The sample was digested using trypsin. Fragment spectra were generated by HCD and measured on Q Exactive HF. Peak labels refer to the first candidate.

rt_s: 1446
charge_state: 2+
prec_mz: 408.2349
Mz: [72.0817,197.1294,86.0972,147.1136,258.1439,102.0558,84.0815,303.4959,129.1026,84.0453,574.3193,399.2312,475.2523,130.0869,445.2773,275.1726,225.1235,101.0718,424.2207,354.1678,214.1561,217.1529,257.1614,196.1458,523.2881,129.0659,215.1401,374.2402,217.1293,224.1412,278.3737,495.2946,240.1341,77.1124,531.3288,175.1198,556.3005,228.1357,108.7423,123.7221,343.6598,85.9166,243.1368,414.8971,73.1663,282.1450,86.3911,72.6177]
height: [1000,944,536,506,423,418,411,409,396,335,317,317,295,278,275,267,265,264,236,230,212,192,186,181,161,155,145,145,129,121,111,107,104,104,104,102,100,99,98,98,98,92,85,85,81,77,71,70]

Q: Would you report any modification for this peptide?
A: Nope.

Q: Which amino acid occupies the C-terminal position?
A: K = lysine.

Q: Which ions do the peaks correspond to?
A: 147.1136 = y1 +K, 275.1726 = y2 +Q, 374.2402 = y3 +V, 445.2773 = y4 +A, 574.3193 = y5 +E, 129.1026 = y1-18, 130.0869 = y1-17, 257.1614 = y2-18, 258.1439 = y2-17, 224.1412 = b2-18, 225.1235 = b2-17, 354.1678 = b3-17, 424.2207 = b4-18, 523.2881 = b5-18, 101.0718 = a1, 214.1561 = a2, 399.2312 = parent-18^2, 228.1357 = int(VQ), 72.0817 = V immonium, 84.0453 = E-18 immonium, 84.0815 = K-17 immonium, 86.0972 = L/I immonium, 102.0558 = E immonium

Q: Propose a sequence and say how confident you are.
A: QLEAVQK (near certain)